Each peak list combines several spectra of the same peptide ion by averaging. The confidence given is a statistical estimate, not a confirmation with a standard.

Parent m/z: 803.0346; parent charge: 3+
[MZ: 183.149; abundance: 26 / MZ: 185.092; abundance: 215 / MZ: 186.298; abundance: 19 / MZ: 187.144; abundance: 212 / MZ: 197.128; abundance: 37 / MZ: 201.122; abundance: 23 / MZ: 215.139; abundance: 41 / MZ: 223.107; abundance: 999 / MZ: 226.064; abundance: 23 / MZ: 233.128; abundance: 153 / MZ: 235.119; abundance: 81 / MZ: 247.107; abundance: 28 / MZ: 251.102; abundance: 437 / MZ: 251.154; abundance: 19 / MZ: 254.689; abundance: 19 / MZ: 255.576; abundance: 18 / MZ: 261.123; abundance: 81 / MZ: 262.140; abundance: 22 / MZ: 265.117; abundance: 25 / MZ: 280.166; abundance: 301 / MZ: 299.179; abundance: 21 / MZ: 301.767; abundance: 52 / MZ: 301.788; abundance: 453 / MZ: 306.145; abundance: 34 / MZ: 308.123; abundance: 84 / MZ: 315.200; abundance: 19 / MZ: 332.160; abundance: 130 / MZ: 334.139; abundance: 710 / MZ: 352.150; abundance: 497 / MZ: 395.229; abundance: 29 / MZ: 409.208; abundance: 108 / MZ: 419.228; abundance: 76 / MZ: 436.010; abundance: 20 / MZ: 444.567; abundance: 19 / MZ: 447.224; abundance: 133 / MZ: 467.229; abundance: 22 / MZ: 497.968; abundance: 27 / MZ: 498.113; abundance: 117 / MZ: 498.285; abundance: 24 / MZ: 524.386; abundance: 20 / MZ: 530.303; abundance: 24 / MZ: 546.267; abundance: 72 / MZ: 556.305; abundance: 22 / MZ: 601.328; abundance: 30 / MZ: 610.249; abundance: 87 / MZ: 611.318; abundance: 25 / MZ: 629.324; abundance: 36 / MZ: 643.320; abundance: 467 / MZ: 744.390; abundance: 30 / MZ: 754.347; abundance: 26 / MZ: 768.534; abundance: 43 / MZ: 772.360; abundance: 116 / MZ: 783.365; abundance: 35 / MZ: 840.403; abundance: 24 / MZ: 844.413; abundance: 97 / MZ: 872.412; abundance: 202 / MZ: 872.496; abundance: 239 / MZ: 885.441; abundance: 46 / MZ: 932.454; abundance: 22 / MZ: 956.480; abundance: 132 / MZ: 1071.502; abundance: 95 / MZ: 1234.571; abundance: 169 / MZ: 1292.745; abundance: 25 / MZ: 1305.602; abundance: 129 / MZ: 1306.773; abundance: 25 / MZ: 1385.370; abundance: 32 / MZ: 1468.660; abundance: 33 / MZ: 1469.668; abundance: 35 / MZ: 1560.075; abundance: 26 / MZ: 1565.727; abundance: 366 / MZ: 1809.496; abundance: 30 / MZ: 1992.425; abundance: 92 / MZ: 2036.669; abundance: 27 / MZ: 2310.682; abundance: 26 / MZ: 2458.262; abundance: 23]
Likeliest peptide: SYTLPS(ph)LPYAYDALEPHFDK
Est. probability: 80%
Could also be: SYT(ph)LPSLPYAYDALEPHFDK 15%
Protein match: Superoxide dismutase [Mn] (sodA, P00448) | Position in protein: 2-21 | Protein's organism: Escherichia coli
Ion assignments, taking the likeliest candidate: 262.140 y2, 409.208 y3, 546.267 y4, 643.320 y5, 772.360 y6, 885.441 y7, 956.480 y8, 1071.502 y9, 1234.571 y10, 1305.602 y11, 1468.660 y12, 1565.727 y13, 783.365 y13++, 251.102 b2, 352.150 b3, 754.347 y6-H2O, 334.139 b3-H2O, 447.224 b4-H2O, 744.390 b7-H3PO4, 223.107 a2, 187.144 int. TL-CO, 197.128 int. TL-H2O, 215.139 int. TL, 233.128 int. PY-CO, 235.119 int. PH, 247.107 int. YT-H2O, 261.123 int. PY, 265.117 int. YT, 332.160 int. PYA, 610.249 int. PYAYD, 1469.668 y12 isotope

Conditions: The sample was taken from Escherichia coli. Precursor fragmentation: HCD.